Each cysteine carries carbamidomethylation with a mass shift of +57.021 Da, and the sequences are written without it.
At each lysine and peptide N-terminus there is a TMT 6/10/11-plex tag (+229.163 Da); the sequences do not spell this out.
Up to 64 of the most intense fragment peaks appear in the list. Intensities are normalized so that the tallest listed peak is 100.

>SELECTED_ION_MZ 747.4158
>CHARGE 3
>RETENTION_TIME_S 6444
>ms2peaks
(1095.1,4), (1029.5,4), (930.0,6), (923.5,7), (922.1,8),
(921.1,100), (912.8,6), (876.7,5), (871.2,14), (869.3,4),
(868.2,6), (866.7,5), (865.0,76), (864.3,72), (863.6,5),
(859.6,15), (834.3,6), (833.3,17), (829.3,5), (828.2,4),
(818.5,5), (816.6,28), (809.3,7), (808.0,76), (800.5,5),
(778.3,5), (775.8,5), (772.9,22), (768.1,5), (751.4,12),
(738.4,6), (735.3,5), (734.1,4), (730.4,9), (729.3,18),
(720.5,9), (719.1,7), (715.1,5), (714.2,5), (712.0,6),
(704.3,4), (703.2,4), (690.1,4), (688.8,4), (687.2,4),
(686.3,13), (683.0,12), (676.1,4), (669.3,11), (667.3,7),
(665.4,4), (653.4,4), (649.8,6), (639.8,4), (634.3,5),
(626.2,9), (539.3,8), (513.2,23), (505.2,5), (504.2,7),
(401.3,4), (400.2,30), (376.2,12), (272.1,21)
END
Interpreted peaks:
* 272.1 = y2
* 400.2 = y3
* 401.3 = y3 iso1
* 513.2 = y4
* 539.3 = b3-H2O
* 626.2 = y5
* 669.3 = b4-NH3
* 686.3 = b4
* 687.2 = b4 iso1
* 751.4 = b11++
* 808.0 = b12++
* 833.3 = b5
* 834.3 = b5 iso1
* 865.0 = b13++
* 921.1 = b14++
* 1029.5 = b7
Peptide call: DLVEFPVDDLELLLQPR (strong, 90%)
Molecular formula: C100[13C]4H167N22[15N]O31; Theoretical neutral mass: 2239.2303 Da; Error: -2.1 ppm

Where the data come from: The sample was obtained from Sus scrofa domesticus. Recorded for this sample: material: lung tissue; tmt mix: control and hydrogen sulfide inhalation lung samples; fraction: fraction 4. Cleaved with trypsin. Acquisition details: instrument Orbitrap Fusion Lumos, fragmentation CID. Fragment tolerance: 0.5 m/z.